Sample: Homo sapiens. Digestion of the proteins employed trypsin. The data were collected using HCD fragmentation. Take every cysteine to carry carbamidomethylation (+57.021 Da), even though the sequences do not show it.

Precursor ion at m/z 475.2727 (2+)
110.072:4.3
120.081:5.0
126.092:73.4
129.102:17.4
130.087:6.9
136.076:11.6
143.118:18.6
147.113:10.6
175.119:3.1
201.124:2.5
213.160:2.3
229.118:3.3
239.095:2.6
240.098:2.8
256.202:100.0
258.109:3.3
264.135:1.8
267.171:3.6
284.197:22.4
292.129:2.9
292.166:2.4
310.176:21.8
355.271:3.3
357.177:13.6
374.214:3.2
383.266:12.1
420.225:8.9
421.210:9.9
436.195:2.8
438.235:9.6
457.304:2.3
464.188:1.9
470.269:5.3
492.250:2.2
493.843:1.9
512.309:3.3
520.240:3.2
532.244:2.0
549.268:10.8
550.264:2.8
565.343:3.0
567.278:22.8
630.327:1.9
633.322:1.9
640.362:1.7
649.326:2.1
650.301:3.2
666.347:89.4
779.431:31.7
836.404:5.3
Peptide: (+42.01)-KLVEQYK
Certainty: 0.95
Runners-up: none
Elemental formula: C44H72N10O13
Theoretical neutral mass: 948.5280 Da
Backbone bonds with an ion: 6 of 6
Neutral mass: 948.531 Da
Assignments: 256.202 is a2, 666.347 is y5, 779.431 is y6, 567.278 is y4, 284.197 is b2, 310.176 is y2, 143.118 is a1, 129.102 is y1-H2O, 357.177 is int(VEQ), 383.266 is b3, 136.076 is immonium Y, 549.268 is y4-H2O, 147.113 is y1, 421.210 is y3-NH3, 438.235 is y3, 420.225 is y3-H2O, 130.087 is y1-NH3, 267.171 is b2-NH3, 258.109 is int(EQ), 229.118 is int(VE), 355.271 is a3, 512.309 is b4, 520.240 is int(VEQY), 292.129 is int(QY), 240.098 is int(EQ-H2O), 201.124 is int(VE-CO), 292.166 is y2-H2O, 213.160 is int(LV), 649.326 is y5-NH3, 264.135 is int(QY-CO), 640.362 is b5